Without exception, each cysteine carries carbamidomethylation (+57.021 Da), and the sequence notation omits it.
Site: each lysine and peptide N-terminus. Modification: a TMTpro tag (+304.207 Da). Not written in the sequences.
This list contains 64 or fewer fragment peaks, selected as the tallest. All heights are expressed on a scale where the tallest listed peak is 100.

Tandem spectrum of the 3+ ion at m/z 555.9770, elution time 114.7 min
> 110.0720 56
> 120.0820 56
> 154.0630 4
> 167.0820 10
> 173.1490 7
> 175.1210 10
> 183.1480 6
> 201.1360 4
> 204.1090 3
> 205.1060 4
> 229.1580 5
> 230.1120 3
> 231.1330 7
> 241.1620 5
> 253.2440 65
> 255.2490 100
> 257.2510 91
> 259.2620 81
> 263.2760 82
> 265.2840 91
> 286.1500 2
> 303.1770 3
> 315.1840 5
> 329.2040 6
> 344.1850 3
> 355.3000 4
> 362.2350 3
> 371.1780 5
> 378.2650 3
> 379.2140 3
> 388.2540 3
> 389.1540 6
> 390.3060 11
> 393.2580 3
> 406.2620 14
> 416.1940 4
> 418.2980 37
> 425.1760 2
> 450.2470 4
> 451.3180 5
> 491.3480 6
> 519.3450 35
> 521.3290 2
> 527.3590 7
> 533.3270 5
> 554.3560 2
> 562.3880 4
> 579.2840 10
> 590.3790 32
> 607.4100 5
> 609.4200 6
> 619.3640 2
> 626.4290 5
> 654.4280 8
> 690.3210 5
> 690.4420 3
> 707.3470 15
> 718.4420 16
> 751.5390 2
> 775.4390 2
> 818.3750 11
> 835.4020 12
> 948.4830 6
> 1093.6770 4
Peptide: TLAQLQQEFQR
Certainty: 0.99
Competing matches: none in contention
Modifications: only the fixed ones
Monoisotopic mass: 1664.9171 Da
Mass error: -4.7 ppm
Matched intensity: 24%
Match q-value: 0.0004
Protein: Prefoldin subunit 6 (Pfdn6, G3I6W5)
Measured neutral mass: 1664.909 Da
Peptide ends: one end was not made by the enzyme
Peak annotations: imm. F at 120.0820; y1+ at 175.1210; y2-NH3+ at 286.1500; y2+ at 303.1770; a1+ at 378.2650; b1+ at 406.2620; y3+ at 450.2470; a2+ at 491.3480; b2+ at 519.3450; a3+ at 562.3880; y4+ at 579.2840; b3+ at 590.3790; y5-NH3+ at 690.3210; a4+ at 690.4420; y5+ at 707.3470; b4+ at 718.4420; y6-NH3+ at 818.3750; y6+ at 835.4020; y7+ at 948.4830

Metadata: The sample was prepared from Cricetulus griseus. Cell pellets lysed in RIPA, reduced/alkylated, on-bead trypsin digestion (KingFisher), TMTpro 16plex labeling, mixed, high-pH reversed-phase fractionation; nanoLC on Aurora C18 column with timsTOF Pro in DDA-PASEF positive mode. Sample conditions: run type: fraction series; strain: CHO-K1 GS; material: cells; extract: tryptic peptides, high pH reversed-phase fraction; fraction: fraction 3. Proteins were proteolysed with trypsin. For these measurements the instrument was timsTOF Pro.